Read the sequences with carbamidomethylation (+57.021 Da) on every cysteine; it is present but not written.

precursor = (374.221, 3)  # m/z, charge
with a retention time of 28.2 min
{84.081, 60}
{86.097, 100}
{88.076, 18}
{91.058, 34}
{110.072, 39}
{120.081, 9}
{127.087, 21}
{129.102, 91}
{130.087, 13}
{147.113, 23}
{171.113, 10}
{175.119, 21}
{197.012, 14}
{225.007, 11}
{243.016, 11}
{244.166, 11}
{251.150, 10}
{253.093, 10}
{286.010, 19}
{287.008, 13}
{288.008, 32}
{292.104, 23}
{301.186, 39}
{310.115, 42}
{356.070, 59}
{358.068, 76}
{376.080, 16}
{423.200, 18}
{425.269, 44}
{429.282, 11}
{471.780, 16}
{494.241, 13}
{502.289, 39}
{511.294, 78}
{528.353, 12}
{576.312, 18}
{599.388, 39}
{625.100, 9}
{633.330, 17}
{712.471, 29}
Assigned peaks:
mz,ion
147.113,y1 +K
244.166,y2 +P
301.186,y3 +G
429.282,y4 +K
528.353,y5 +V
599.388,y6 +A
712.471,y7 +L
425.269,y8^2 +H
511.294,y10^2 +GD
130.087,y1-17
502.289,y10-18^2
129.102,a2
171.113,int(AV)
251.150,int(HL)
253.093,int(DH)
310.115,int(GDH)
423.200,int(GDHL)
84.081,immonium K-17
86.097,immonium L/I
110.072,immonium H
Top hit: VGDHLAVKGPK
Assignment confidence: confident
Bond coverage: 9 of 10 | Residues the ladder does not order: G2-D3

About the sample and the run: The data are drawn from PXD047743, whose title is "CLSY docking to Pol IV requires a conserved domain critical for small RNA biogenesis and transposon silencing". Species: Arabidopsis thaliana. Flower tissue immunoprecipitation, methanol/ammonium acetate precipitation, reduction, alkylation, trypsin digestion; Easy-nanoLC-1000 coupled to Q-Exactive Plus, data-dependent acquisition, 160 min gradient. The sample: material: flowers, immunoprecipitated. Proteolysis: trypsin.